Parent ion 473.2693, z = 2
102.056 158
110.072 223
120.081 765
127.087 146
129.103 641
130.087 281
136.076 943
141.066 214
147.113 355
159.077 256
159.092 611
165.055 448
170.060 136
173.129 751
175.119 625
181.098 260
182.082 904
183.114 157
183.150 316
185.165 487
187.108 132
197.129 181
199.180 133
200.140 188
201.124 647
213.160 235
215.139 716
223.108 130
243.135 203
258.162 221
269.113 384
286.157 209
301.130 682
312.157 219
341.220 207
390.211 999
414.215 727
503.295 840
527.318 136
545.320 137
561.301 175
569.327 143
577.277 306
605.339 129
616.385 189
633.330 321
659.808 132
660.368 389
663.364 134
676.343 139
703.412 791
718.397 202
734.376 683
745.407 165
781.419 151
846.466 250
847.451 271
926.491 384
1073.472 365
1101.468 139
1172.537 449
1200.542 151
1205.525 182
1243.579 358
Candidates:
1. ELSLLGTGR [99%]
Modified residues: none
Chemical formula: C40H72N12O14
Calculated monoisotopic mass: 944.5291 Da
Explained intensity: 21%
Source protein: LAA1-like C-terminal TPR repeats domain-containing protein (SMACR_01948, A0A8S8ZKV3)
Position in protein: 537-545
Taxon: Sordaria macrospora
Precursor neutral mass: 944.524 Da
Residues the ladder does not order: E1-L2, G6-G8
Fragment annotation:
mz,ion
175.119,y_1+
390.211,y_4+
503.295,y_5+
616.385,y_6+
703.412,y_7+
243.135,b_2+
312.157,b_3-H2O+
102.056,a_1+
215.139,a_2+

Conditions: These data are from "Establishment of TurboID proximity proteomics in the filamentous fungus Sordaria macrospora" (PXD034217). Sample from Sordaria macrospora. Sample conditions: material: mycelium; medium: Sordaria Westergaard's medium with 50 nM biotin and 40 mg/L arginine; time: 4 days growth; treatment: biotin boost 10 µM, 30 min; extract: biotin affinity purification (Strep-Tactin). Protein digestion was performed with trypsin. The instrument in this experiment was Q Exactive HF. Fragments with a clear isotope pattern were recalculated as singly charged ions.